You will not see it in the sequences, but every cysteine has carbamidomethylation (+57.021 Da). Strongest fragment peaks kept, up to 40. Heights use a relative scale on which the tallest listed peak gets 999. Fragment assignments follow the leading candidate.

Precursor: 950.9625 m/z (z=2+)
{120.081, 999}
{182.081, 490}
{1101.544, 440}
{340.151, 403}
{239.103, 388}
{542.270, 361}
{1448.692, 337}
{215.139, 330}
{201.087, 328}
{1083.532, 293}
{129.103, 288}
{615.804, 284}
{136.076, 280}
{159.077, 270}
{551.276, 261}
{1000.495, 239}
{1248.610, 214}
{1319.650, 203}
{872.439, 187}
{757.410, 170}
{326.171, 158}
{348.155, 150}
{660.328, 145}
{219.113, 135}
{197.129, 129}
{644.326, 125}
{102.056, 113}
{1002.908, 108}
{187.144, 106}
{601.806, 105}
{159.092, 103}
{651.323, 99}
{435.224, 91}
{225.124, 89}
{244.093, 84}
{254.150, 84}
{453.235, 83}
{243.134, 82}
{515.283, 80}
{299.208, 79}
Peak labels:
182.08  y1 +Y
239.10  y2 +G
340.15  y3 +T
453.24  y4 +L
299.21  b3 +KGI
515.28  b5 +SE
644.33  b6 +E
757.41  b7 +L
872.44  b8 +D
1000.50  b9 +Q
1101.54  b10 +T
551.28  b10++
1248.61  b11 +F
1319.65  b12 +A
660.33  b12++
1448.69  b13 +E
435.22  y4-H2O
1083.53  b10-H2O
542.27  b10-H2O++
615.80  b11-H2O++
651.32  b12-H2O++
159.08  internal TG
187.14  internal LT-CO
197.13  internal LT-H2O
201.09  internal AE
215.14  internal LT
219.11  internal FA
225.12  internal EL-H2O
243.13  internal EL
244.09  internal DQ
348.16  internal FAE
102.06  imm. E
120.08  imm. F
136.08  imm. Y
Top candidate: KGISEELDQTFAELTGY
How sure: 99%
Chemical formula: C84H129N19O31 | Calculated monoisotopic mass: 1899.9102 Da | Error: +0.1 ppm | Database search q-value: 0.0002 | Order not shown by the fragments: K1-I3, S4-E5

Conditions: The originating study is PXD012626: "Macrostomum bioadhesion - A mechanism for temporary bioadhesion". The sample was prepared from Macrostomum lignano. Experimental condition: strain: DV1; material: tail tissue; extract: deglycosylated. For digestion, Lys-N was used. MS instrument: Q Exactive | fragmentation: HCD.